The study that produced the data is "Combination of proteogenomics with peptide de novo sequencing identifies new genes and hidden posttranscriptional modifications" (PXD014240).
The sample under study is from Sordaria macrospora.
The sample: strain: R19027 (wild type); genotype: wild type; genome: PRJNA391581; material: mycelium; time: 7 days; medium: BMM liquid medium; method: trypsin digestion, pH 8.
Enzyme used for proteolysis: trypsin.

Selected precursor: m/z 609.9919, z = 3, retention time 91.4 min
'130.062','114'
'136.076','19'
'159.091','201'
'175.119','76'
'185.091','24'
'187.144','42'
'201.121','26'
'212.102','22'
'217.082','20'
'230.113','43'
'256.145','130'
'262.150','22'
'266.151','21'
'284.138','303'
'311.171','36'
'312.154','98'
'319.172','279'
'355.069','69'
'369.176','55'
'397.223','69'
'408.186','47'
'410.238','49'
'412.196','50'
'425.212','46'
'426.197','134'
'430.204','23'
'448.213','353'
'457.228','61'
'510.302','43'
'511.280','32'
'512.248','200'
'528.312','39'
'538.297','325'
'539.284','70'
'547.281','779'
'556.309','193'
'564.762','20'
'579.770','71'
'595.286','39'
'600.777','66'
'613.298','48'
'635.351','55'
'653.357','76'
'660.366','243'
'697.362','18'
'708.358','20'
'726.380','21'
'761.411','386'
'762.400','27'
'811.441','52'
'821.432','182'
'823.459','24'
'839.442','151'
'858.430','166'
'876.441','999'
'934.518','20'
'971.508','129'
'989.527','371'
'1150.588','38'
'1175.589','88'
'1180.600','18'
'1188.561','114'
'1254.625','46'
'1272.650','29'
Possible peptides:
#1 QTVGGLPWLDTLVEGSR [99%]
Molecular formula: C81H130N22O26; Theoretical neutral mass: 1826.9527 Da; Mass error: +0.7 ppm; Bonds covered: 12 of 16; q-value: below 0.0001; Protein: CENP-V/GFA domain-containing protein (SMACR_02294, A0A8S8ZJ60); Taxon: Sordaria macrospora; Measured neutral mass: 1826.954 Da; Order not fixed by the main ion series: Q1-T2, V3-L6
Peaks accounted for:
159.091	Imm-W
175.119	y1+
201.121	internal TV
212.102	b2-H2O+
217.082	internal DT
230.113	b2+
256.145	internal PW-CO
262.150	y2+
284.138	internal PW
311.171	b3-H2O+
312.154	b3-NH3+
319.172	y3+
369.176	b4-NH3+
397.223	internal LPW
425.212	b5-H2O+
426.197	b5-NH3+
430.204	y4-H2O+
448.213	y4+
510.302	internal LPWL
512.248	internal PWLD
528.312	a6+
538.297	b6-H2O+
539.284	b6-NH3+
547.281	y5+
556.309	b6+
613.298	internal PWLDT
635.351	b7-H2O+
653.357	b7+
660.366	y6+
726.380	internal PWLDTL
761.411	y7+
811.441	a8+
821.432	b8-H2O+
839.442	b8+
858.430	y8-H2O+
876.441	y8+
934.518	b9-H2O+
971.508	y9-H2O+
989.527	y9+
1150.588	b11-H2O+
1175.589	y10+
1272.650	y11+